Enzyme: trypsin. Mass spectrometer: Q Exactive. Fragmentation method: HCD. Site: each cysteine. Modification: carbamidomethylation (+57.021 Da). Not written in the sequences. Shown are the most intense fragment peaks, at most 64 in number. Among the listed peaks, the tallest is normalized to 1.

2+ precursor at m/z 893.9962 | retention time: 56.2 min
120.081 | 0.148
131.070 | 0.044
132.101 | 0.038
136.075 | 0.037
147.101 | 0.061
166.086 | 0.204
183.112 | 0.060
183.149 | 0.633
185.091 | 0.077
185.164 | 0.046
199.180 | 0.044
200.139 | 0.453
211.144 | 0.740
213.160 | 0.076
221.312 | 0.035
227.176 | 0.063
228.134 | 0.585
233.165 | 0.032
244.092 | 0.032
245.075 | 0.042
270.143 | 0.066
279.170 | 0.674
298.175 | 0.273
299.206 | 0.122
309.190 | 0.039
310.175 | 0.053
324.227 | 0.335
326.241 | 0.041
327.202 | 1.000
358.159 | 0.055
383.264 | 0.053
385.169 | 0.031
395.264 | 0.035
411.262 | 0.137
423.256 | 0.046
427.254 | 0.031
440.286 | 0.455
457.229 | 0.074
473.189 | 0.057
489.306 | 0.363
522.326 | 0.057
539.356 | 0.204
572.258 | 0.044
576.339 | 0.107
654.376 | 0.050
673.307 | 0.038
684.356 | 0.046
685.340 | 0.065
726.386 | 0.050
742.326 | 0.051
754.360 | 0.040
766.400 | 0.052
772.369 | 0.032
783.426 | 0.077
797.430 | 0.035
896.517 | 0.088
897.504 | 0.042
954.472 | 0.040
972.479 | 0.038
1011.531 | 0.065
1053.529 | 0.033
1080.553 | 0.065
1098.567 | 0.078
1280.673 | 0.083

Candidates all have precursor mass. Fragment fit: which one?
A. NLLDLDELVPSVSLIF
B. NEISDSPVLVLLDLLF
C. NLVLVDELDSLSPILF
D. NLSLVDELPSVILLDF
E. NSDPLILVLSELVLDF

NLVLVDELDSLSPILF, candidate C.

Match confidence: confident
Annotation: 120.081 imm. F | 166.086 y1+ | 183.149 int PI-CO | 185.091 int SP | 185.164 int LV-CO | 199.180 int IL-CO | 200.139 a2+ | 211.144 int PI | 213.160 int LV | 227.176 int IL | 228.134 b2+ | 245.075 int DE | 279.170 y2+ | 298.175 int LSP | 299.206 a3+ | 309.190 b3-H2O+ | 310.175 b3-NH3+ | 324.227 int PIL | 326.241 int LVL | 327.202 b3+ | 358.159 int DEL | 411.262 int LSPI | 423.256 b4-NH3+ | 427.254 int VLVD | 440.286 b4+ | 457.229 int LVDE | 473.189 int DELD | 489.306 y4+ | 522.326 b5-NH3+ | 539.356 b5+ | 576.339 y5+ | 654.376 b6+ | 766.400 b7-NH3+ | 783.426 b7+ | 1011.531 b9+ | 1080.553 b10-H2O+ | 1098.567 b10+ | 1280.673 b12-H2O+